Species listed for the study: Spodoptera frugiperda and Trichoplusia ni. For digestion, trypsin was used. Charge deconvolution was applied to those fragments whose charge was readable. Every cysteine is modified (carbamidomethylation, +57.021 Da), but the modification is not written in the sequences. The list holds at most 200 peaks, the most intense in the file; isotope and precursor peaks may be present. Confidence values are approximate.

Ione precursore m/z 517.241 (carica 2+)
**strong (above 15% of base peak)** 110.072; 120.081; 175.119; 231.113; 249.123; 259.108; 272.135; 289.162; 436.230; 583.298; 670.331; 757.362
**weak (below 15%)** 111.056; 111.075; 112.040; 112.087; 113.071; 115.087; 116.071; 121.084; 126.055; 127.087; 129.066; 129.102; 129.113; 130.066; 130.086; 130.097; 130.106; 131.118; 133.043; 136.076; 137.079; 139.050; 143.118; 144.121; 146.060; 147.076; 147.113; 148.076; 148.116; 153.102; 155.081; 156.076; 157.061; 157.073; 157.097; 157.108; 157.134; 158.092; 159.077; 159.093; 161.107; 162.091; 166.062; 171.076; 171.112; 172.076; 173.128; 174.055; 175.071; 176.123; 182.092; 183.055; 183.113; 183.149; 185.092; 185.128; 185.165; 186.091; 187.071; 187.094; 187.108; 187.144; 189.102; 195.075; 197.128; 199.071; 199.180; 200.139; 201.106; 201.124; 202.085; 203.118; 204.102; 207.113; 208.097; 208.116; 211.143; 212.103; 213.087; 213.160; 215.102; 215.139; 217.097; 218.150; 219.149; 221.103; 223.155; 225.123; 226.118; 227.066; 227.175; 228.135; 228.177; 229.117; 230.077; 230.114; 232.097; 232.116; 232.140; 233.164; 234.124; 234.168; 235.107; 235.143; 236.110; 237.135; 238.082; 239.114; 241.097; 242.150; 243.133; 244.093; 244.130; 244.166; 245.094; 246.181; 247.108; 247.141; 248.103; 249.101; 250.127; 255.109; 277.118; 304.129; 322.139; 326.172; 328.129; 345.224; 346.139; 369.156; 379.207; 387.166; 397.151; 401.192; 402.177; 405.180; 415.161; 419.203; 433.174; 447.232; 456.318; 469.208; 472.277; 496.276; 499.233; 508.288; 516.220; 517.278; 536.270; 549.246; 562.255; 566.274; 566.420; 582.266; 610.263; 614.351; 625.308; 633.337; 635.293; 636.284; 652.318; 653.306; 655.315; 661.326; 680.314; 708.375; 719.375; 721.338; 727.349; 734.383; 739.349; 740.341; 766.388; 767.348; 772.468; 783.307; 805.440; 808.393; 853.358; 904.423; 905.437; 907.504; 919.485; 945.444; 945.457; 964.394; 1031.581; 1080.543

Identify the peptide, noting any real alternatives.
EFSSFFNR [almost certain]

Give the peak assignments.
  120.081 imm(F)
  757.362 y6
  249.123 a2
  436.230 y3
  583.298 y4
  670.331 y5
  175.119 y1
  259.108 b2-18
  289.162 y2
  272.135 y2-17
  207.113 internal FS-28
  419.203 y3-17
  147.076 internal SS-28
  304.129 internal FSS-18
  346.139 b3-18
  250.127 a2 isotope
  157.061 internal SS-18
  121.084 imm(F) isotope
  158.092 y1-17
  235.107 internal FS
  277.118 b2
  740.341 y6-17
  653.306 y5-17
  175.071 internal SS
  566.274 y4-17
  739.349 y6-18
  322.139 internal FSS
  112.087 imm(R-17)
  652.318 y5-18
  904.423 y7
  217.097 internal FS-18
  157.108 y1-18
  176.123 y1 isotope
  433.174 b4-18
  208.116 internal FS-28 isotope
  129.113 imm(R)
  469.208 internal FSSF
  236.110 internal FS isotope

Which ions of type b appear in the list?
b2.

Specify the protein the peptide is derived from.
Mitochondrial proton/calcium exchanger protein (LOC118276261, A0A2H1VBJ8, Spodoptera frugiperda), residues 247 to 254; the same sequence is also encoded elsewhere (other genes: 1).